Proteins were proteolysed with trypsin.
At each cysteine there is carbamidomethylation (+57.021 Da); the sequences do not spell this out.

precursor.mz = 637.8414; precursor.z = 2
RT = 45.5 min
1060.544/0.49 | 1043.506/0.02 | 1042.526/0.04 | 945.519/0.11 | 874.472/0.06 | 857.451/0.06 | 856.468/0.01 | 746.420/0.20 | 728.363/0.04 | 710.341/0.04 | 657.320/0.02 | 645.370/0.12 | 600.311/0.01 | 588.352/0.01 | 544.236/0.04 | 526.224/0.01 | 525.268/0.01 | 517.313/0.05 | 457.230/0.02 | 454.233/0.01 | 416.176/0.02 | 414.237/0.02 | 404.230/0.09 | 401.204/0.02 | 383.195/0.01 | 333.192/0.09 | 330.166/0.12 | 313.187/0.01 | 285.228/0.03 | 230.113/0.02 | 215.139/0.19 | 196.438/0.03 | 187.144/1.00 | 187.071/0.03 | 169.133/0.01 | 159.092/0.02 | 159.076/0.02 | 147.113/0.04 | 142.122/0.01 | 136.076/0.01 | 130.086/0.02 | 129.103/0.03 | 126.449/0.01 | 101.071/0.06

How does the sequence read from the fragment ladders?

The precursor at m/z 637.8414, charge 2+, has a neutral mass of 1273.668 Da.

Reading the y ions from the C-terminus, with water plus a proton (19.018) as the start:
y1 147.113: +128.095 = K
y2 333.192: +186.079 = W
y3 404.230: +71.038 = A
y4 517.313: +113.083 = L/I
y5 588.352: +71.039 = A
y6 645.370: +57.018 = G
y7 746.420: +101.050 = T
y8 874.472: +128.052 = Q
y9 945.519: +71.047 = A
y10 1060.544: +115.025 = D
MH+ minus the last y ion: 214.13 = a gap that may be L/I + T (this step gives no order)

Here is the b series, read from the N-terminus and starting from a proton (1.007):
b2 215.139: +214.132 = a gap that may be L/I + T (this step gives no order)
b3 330.166: +115.027 = D
b4 401.204: +71.038 = A

What the steps support is {214.132}DAQTGALAWK; they leave the rest open. L = Leu or Ile.

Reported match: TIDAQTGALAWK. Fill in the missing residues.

TI weighs 214.132, for the gap of 214.132.
The whole peptide comes to 1273.667 Da, against 1273.668 measured.

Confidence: 99%
Fragment matches:
m/z 101.071: immonium Q
m/z 129.103: y1-18
m/z 130.086: y1-17
m/z 147.113: y1
m/z 159.076: TG internal
m/z 159.092: immonium W
m/z 187.071: DA internal
m/z 187.144: a2
m/z 215.139: b2
m/z 230.113: QT internal
m/z 313.187: GALA internal
m/z 330.166: b3
m/z 333.192: y2
m/z 383.195: b4-18
m/z 401.204: b4
m/z 404.230: y3
m/z 416.176: DAQT internal
m/z 517.313: y4
m/z 588.352: y5
m/z 645.370: y6
m/z 746.420: y7
m/z 856.468: y8-18
m/z 857.451: y8-17
m/z 874.472: y8
m/z 945.519: y9
m/z 1042.526: y10-18
m/z 1043.506: y10-17
m/z 1060.544: y10